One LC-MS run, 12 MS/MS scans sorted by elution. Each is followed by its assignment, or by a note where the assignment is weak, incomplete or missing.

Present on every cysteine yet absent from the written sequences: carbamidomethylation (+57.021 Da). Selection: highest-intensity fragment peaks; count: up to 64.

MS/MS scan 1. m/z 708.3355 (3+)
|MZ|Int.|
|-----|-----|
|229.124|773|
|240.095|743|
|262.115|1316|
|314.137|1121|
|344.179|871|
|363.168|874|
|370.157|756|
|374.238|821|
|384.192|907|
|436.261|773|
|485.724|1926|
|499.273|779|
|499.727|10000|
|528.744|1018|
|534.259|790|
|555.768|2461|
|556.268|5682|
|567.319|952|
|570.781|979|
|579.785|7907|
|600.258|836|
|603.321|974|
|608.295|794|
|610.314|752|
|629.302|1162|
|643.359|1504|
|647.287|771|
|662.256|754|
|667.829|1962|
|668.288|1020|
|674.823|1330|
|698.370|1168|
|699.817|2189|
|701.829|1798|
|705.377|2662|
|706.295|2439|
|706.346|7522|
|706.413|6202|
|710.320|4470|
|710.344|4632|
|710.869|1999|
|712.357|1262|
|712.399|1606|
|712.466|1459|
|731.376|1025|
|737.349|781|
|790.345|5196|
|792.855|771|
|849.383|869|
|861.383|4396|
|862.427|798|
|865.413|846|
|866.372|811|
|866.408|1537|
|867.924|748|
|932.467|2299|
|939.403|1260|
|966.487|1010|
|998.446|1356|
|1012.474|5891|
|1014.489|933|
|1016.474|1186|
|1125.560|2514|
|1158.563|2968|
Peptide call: RFQQDDAHIFCTTEQVK (prob. 0.99)
Theoretical neutral mass: 2121.9902 Da | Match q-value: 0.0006
Peak annotations: 374.24: y3, 499.73: b8++, 556.27: b9++, 705.38: y6, 790.35: b6, 861.38: b7, 865.41: y7, 866.37: b14-H2O++, 939.40: b15++, 998.45: b8, 1012.47: y8, 1125.56: y9

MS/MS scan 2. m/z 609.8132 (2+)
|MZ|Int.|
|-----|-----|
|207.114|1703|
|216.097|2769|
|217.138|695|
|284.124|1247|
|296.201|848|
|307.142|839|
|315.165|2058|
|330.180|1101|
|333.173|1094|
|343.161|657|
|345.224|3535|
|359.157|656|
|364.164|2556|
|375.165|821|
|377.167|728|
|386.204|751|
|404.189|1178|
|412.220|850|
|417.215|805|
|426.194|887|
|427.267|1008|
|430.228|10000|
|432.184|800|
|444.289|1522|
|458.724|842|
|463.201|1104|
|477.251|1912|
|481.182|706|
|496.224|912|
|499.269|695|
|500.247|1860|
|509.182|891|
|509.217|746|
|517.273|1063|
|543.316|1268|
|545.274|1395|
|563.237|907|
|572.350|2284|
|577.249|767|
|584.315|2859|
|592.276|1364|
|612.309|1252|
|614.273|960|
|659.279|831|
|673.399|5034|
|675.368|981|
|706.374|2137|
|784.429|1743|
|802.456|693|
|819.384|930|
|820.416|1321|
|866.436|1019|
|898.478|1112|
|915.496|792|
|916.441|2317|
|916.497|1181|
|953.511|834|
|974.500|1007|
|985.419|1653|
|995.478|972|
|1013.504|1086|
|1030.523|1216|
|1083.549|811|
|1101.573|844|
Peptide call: IMGPNYIPGEK (prob. 0.99)
Theoretical neutral mass: 1217.6114 Da | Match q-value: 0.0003 | Protein match: Elongation factor 2 (LOS1, Q9ASR1)
Peak annotations: 217.14: a2, 284.12: internal-PGE, 315.17: y3-H2O, 333.17: y3, 375.17: internal-PNY, 412.22: y4-H2O, 430.23: y4, 432.18: internal-GPNY, 496.22: b5-NH3, 543.32: y5, 659.28: b6-NH3, 706.37: y6, 820.42: y7, 974.50: y9

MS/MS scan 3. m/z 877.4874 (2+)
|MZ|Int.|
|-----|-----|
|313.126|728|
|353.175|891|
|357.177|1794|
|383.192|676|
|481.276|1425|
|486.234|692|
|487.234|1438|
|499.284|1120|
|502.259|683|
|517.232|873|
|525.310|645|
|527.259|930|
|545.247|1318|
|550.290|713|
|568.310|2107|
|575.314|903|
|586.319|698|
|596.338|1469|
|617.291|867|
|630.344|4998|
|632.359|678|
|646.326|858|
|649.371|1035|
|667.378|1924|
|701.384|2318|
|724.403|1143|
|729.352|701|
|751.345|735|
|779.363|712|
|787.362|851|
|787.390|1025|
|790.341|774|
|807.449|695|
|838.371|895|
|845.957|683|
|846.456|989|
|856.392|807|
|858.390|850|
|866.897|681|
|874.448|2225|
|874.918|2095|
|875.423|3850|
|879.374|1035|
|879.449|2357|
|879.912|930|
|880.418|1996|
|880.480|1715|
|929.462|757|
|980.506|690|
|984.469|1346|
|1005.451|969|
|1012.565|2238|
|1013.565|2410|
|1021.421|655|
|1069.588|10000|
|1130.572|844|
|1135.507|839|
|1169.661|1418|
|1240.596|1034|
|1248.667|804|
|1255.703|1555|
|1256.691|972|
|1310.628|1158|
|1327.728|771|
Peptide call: TIAAAASVGPTLAPGSIEK (prob. 0.90)
Theoretical neutral mass: 1752.9622 Da | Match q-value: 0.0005
Peak annotations: 481.28: b6-H2O, 499.28: b6, 568.31: b7-H2O, 586.32: b7, 630.34: y6, 667.38: b8-H2O, 701.38: y7, 724.40: b9-H2O, 1012.57: y10, 1013.57: y10 iso1, 1069.59: y11, 1255.70: y13

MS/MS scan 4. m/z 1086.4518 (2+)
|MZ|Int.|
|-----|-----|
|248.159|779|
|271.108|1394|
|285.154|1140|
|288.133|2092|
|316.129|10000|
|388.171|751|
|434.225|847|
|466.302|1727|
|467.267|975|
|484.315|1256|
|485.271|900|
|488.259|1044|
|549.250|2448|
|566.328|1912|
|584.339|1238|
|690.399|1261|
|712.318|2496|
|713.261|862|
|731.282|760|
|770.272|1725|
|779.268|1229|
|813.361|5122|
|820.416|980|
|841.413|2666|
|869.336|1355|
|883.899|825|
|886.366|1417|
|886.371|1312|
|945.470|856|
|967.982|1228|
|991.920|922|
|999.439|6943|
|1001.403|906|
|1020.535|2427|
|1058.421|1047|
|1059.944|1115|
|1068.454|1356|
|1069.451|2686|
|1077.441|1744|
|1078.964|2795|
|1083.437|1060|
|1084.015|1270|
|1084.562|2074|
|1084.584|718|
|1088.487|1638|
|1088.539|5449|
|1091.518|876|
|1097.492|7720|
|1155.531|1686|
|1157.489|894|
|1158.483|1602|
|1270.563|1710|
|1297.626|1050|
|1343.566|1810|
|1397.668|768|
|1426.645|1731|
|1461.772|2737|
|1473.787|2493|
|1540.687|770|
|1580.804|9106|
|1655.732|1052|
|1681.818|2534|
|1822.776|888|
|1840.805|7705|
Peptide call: [+42.0106]-M[+15.9949]MGSENADGFEETNLNAQR (prob. 0.30) / [+42.0106]-MM[+15.9949]GSENADGFEETNLNAQR (prob. 0.30)
The site of the modification is ambiguous.
Peak annotations, taking the likeliest candidate: 488.26: y4, 779.27: b7, 945.47: y8, 991.92: y18++, 1077.44: p-H2O++

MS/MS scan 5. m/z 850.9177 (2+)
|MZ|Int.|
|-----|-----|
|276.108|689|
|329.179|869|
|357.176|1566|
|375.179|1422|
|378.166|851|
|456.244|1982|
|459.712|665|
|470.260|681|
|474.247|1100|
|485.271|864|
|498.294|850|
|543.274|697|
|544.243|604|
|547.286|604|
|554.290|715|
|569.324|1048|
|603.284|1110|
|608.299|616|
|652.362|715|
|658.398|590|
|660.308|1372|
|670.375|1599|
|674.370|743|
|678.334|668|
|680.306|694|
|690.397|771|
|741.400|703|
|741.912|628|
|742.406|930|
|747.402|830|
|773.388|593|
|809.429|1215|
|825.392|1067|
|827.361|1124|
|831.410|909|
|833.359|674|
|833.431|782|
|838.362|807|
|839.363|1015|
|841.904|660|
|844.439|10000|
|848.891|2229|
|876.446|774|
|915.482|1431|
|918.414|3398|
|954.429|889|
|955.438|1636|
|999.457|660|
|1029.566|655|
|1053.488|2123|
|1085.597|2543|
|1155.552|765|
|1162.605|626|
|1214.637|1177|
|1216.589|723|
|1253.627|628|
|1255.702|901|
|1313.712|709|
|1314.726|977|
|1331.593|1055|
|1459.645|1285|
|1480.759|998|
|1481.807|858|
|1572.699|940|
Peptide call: KLQDYVEFMGSEVR (prob. 0.99)
Theoretical neutral mass: 1699.8240 Da | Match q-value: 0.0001
Peak annotations: 485.27: b4, 547.29: y5, 660.31: y6-H2O, 678.33: y6, 747.40: b6, 825.39: y7, 841.90: p-H2O++, 876.45: b7, 954.43: y8, 1053.49: y9, 1216.59: y10, 1331.59: y11, 1459.65: y12

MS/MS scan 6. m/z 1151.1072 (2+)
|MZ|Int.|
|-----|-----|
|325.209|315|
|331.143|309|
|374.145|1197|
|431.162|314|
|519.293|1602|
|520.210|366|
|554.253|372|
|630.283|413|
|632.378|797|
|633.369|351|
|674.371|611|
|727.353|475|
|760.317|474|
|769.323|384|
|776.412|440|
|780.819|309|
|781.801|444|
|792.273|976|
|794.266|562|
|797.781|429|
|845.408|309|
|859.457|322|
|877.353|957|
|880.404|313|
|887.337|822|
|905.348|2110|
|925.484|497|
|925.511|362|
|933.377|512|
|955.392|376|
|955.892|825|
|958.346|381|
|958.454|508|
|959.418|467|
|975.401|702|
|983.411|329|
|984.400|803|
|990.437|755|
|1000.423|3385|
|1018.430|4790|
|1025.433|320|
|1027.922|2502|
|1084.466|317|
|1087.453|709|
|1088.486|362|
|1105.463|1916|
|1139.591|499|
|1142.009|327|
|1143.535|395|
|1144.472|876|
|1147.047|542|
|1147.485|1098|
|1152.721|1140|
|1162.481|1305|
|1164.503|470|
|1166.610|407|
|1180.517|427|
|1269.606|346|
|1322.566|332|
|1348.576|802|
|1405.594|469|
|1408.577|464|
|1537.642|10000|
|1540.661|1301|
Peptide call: EGPTSSNLNLQQVSTILPQFK (prob. 0.60)
Peak annotations: 519.29: y4, 632.38: y5, 769.32: b8-NH3, 1269.61: b12

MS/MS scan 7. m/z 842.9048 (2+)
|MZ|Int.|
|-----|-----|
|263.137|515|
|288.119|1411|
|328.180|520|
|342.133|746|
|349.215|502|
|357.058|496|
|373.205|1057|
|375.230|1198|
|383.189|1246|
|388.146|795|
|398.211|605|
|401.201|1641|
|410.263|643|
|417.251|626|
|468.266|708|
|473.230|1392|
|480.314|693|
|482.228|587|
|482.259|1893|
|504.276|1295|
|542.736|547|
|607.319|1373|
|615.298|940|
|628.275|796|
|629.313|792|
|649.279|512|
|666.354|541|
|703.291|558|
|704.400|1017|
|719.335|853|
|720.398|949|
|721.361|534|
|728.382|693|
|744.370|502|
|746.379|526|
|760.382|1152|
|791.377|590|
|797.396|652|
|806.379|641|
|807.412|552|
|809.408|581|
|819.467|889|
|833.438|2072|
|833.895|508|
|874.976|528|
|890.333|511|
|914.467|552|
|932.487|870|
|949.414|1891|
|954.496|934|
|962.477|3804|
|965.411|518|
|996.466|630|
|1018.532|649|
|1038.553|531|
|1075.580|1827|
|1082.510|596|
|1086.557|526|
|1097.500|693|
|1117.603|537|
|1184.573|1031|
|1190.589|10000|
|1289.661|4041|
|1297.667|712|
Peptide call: NASDIM[+15.9949]SMVLGDLFR (prob. 0.60) / NASDIMSM[+15.9949]VLGDLFR (prob. 0.30)
The site of the modification is ambiguous.
Peak annotations, taking the likeliest candidate: 388.15: b4, 607.32: y5, 720.40: y6, 819.47: y7, 833.90: p-H2O++, 932.49: y8-H2O, 965.41: b9, 1184.57: y10, 1297.67: y11

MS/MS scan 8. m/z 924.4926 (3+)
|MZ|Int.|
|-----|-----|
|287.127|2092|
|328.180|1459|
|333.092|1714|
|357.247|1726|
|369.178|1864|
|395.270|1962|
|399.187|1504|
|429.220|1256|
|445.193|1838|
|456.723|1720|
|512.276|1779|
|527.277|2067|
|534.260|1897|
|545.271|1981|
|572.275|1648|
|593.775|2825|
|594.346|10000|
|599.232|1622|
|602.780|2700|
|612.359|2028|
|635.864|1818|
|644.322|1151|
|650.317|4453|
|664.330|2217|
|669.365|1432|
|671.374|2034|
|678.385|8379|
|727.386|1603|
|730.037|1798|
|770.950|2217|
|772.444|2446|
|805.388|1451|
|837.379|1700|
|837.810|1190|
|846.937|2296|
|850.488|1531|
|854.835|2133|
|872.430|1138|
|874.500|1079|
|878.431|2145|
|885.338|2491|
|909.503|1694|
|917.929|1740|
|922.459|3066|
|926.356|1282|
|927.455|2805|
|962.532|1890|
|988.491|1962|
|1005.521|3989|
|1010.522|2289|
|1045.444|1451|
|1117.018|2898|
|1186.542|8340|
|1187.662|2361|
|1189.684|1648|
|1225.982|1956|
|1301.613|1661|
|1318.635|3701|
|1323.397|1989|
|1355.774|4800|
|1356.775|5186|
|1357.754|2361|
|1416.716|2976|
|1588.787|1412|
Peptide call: VGQM[+15.9949]LSIQDESLVPAPILNALEYVR (prob. 0.60)
Peak annotations: 445.19: internal-DESL, 545.27: b5, 594.35: y10++, 678.39: y12++, 727.39: b7-H2O, 988.49: b9, 1005.52: y18-NH3++, 1186.54: b11-H2O, 1187.66: y10, 1355.77: y12, 1356.78: y12 iso1, 1416.72: b13

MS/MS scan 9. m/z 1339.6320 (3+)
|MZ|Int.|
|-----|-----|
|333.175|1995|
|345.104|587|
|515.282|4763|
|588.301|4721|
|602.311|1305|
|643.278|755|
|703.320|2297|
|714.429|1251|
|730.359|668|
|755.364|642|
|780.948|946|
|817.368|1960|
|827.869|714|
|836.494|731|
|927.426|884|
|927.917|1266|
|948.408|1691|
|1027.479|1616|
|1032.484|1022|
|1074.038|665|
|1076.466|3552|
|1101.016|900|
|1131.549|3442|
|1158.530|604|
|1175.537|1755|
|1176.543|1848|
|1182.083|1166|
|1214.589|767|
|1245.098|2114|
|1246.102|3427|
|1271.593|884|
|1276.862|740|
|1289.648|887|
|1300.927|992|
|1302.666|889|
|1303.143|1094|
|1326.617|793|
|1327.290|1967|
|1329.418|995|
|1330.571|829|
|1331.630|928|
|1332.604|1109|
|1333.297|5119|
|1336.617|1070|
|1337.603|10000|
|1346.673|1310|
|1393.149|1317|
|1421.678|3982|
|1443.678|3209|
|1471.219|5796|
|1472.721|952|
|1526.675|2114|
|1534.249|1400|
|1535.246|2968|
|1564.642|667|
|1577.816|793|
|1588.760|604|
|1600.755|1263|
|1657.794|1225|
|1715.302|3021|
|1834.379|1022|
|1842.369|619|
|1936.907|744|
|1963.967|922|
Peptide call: VHDQYLEFVTLEDNLFSLAQQSTYVQMNDPSAGEK (prob. 0.99)
Theoretical neutral mass: 4015.8786 Da | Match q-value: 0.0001
Peak annotations: 333.18: y3, 588.30: y6, 643.28: b5, 703.32: y7, 817.37: y8, 827.87: y15++, 927.43: y17++, 948.41: y9, 1027.48: y19++, 1032.48: b8, 1074.04: b18-NH3++, 1076.47: y10, 1101.02: y20++, 1131.55: b9, 1158.53: y11-NH3, 1175.54: y11, 1176.54: y11 iso1, 1182.08: b20++, 1214.59: y22++, 1246.10: b21++, 1289.65: b22++, 1331.63: b23-NH3++, 1336.62: y24++, 1393.15: y25++, 1421.68: b24++, 1443.68: y26++, 1471.22: b25++, 1526.68: y14, 1535.25: b26++, 1600.76: b27++, 1657.79: b28++, 1715.30: b29++, 1834.38: b32-NH3++, 1963.97: b16

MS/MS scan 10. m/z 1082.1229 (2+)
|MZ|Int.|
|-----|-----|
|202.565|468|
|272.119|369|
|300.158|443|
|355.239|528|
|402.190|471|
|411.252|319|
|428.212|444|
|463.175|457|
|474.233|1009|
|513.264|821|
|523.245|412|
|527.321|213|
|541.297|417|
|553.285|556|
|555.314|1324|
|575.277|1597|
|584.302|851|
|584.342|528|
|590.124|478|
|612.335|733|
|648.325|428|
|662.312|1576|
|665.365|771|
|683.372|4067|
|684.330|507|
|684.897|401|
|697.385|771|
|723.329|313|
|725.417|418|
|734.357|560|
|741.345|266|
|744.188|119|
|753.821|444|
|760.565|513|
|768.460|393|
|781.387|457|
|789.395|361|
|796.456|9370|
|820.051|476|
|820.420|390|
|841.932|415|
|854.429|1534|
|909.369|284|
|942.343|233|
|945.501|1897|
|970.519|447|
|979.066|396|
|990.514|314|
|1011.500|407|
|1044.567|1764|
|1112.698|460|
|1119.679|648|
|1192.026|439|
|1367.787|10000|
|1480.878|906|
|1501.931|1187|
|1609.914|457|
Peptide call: VAIAEAGAIPLLVGLLSTPDSR (prob. 0.90)
Theoretical neutral mass: 2162.2311 Da | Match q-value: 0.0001
Peak annotations: 355.24: b4, 474.23: y4, 527.32: a6, 555.31: b6, 575.28: y5, 584.34: a7, 612.34: b7, 662.31: y6, 665.37: b8-H2O, 683.37: b8, 768.46: a9, 796.46: b9, 945.50: y9, 1044.57: y10, 1119.68: b12, 1367.79: y13, 1480.88: y14, 1501.93: b16

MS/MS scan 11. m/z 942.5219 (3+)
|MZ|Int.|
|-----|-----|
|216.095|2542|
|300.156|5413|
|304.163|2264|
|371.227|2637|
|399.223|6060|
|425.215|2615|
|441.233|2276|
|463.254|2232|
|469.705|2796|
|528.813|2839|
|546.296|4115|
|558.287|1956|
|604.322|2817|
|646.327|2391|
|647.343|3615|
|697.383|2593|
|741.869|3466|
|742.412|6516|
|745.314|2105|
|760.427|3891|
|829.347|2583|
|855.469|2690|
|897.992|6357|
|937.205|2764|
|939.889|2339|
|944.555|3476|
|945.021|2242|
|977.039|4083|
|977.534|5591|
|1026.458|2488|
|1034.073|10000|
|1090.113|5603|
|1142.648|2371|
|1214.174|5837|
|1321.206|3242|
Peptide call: ALDVFTLLASDGIYITLRGFLNKER (prob. 0.90)
Theoretical neutral mass: 2824.5487 Da | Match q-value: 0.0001
Peak annotations: 300.16: b3, 304.16: y2, 371.23: a4, 399.22: b4, 546.30: b5, 647.34: b6, 742.41: b7-H2O, 760.43: b7, 897.99: y15++, 944.56: b9, 977.04: y17++, 977.53: y17++ iso1, 1090.11: y19++, 1214.17: y21++, 1321.21: y23++

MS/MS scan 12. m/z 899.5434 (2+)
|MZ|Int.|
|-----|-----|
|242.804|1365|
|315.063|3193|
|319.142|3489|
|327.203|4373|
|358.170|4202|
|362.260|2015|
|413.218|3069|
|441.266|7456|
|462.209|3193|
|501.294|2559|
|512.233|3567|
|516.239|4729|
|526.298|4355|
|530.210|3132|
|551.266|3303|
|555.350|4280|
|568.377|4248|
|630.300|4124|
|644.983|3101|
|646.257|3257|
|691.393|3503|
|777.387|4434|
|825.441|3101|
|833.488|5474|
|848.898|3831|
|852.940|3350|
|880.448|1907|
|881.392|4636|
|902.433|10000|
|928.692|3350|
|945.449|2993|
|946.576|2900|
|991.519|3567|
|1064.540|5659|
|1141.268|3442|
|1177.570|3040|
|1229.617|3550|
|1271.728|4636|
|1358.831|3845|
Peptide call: LVLDILNAILTYALPR (prob. 0.60)
Peak annotations: 441.27: b4, 833.49: y7, 946.58: y8

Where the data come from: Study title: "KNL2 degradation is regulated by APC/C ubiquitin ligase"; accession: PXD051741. The sample under study is from Arabidopsis thaliana. Conditions of this sample: extract: IgG bead affinity purification, in-gel tryptic digest. The protease here was trypsin. Analysis was carried out on maXis.